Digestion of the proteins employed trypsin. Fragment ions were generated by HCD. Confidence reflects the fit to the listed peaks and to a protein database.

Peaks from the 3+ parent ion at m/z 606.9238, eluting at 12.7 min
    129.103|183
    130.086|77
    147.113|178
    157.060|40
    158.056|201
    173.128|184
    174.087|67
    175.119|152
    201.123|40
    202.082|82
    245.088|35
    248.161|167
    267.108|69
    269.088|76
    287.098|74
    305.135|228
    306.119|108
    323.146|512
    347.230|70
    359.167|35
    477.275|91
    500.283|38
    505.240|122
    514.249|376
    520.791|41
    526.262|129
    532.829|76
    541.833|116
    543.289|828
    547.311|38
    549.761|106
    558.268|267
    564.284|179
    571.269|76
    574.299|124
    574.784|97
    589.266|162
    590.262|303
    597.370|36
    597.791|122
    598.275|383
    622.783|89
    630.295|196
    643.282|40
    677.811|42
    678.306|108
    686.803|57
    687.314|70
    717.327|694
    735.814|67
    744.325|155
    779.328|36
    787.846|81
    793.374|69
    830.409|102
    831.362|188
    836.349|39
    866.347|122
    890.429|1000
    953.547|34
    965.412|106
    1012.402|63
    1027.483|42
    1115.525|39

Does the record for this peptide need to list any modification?
Yes, it is modified: carbamylation on the N-terminus.

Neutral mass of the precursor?
In daltons, 1817.750, from (m/z − 1.00728) × 3.

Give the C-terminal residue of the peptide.
R = arginine.

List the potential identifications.
[Carbamyl]-NSSDQEGNNISSSSGHR
Confidence: 99%

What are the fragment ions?
175.119,y1
630.295,y6
717.327,y7
359.167,y7^2+
830.409,y8
1115.525,y11
558.268,y11^2+
622.783,y12^2+
744.325,y14^2+
787.846,y15^2+
831.362,y16^2+
158.056,b1
245.088,b2
677.811,y13-H2O^2+
678.306,y13-NH3^2+
735.814,y14-NH3^2+
779.328,y15-NH3^2+

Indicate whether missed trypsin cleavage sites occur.
Count: 0.

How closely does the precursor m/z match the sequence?
Against the calculated m/z of 606.9248, the error is -1.6 ppm.

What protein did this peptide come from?
MAX gene-associated protein (MGA, Q8IWI9), residues 275 to 291.